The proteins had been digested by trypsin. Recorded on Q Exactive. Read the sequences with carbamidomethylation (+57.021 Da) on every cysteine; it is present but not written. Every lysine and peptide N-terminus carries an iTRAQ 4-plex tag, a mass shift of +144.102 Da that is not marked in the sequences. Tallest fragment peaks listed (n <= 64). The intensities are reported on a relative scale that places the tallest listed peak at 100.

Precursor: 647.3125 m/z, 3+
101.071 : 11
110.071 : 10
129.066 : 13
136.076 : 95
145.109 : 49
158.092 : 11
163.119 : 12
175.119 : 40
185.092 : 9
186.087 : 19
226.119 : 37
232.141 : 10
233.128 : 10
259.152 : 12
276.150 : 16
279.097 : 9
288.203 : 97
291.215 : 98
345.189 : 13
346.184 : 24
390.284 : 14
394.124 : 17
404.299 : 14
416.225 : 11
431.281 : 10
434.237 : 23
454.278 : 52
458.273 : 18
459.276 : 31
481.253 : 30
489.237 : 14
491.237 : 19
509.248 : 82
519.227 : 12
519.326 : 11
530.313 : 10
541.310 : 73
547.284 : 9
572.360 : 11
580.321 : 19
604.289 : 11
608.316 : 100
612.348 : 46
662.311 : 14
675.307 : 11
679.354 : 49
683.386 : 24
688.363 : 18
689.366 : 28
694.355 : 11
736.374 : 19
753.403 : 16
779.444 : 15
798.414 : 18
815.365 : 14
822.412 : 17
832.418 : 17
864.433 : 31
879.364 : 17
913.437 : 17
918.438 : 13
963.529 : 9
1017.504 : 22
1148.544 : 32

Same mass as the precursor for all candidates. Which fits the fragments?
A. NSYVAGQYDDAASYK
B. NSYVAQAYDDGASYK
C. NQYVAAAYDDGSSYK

NSYVAGQYDDAASYK, option A. b and y ions matched: 14 for A, 9 for B and 4 for C.

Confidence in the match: 0.99
Interpreted peaks: 608.316 -> b4, 291.215 -> y1, 136.076 -> immonium Y, 509.248 -> b3, 541.310 -> y3, 454.278 -> y2, 679.354 -> b5, 145.109 -> tag ion, 612.348 -> y4, 864.433 -> b7, 481.253 -> a3, 683.386 -> y5, 346.184 -> b2, 186.087 -> int. GQ, 491.237 -> b3-18, 736.374 -> b6, 580.321 -> a4, 798.414 -> y6, 394.124 -> int. YDD, 913.437 -> y7, 129.066 -> int. AG, 259.152 -> b1, 101.071 -> immonium Q, 158.092 -> int. GQ-28, 279.097 -> int. YD